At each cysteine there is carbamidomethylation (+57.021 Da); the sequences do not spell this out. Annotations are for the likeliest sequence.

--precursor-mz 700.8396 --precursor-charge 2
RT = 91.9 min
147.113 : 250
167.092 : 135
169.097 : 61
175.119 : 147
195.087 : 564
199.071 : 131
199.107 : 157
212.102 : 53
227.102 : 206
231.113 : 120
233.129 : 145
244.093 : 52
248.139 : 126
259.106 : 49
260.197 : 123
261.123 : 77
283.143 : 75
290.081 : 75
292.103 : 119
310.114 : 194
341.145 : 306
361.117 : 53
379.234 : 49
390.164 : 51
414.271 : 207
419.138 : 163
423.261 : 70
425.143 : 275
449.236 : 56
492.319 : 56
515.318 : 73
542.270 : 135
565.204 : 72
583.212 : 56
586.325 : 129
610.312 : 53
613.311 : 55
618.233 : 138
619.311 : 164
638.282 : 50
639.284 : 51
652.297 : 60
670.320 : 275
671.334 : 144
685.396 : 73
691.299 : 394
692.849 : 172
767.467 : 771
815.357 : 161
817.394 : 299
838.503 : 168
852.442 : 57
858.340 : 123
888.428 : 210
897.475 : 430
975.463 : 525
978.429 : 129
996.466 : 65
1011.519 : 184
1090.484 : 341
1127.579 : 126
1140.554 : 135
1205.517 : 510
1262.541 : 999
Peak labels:
mz,ion
147.113,y1 +K
260.197,y2 +I
423.261,y3 +Y
586.325,y4 +Y
685.396,y5 +V
897.475,y7 +PD
449.236,y7^2
1011.519,y8 +N
1140.554,y9 +E
619.311,y10^2 +P
261.123,b2 +YP
390.164,b3 +E
815.357,b7
978.429,b8 +Y
610.312,y10-H2O^2
233.129,a2
Interpretation: YPENPDVYYIK, probability 0.99
PTMs: none
Elemental formula: C67H93N13O20
Theoretical neutral mass: 1399.6660 Da
Intensity explained: 19%
Bonds covered: 9 of 10
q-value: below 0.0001
Neutral mass: 1399.665 Da
Order taken from the database: P5-D6
Looks chimeric with: HGDDSAFGAYFGR (2+, m/z 700.31): y1 175.119, b2 195.087, b3 310.114, b4 425.143, y4 542.270, b6 583.212, y5 613.311, b9 858.340, y11 1205.517, y12 1262.541

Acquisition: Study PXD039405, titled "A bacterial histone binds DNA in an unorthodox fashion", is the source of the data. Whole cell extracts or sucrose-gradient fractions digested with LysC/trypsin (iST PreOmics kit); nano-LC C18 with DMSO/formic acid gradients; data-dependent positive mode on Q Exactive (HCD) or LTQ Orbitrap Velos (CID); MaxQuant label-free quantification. Digestion was done with trypsin. Fragmented using HCD.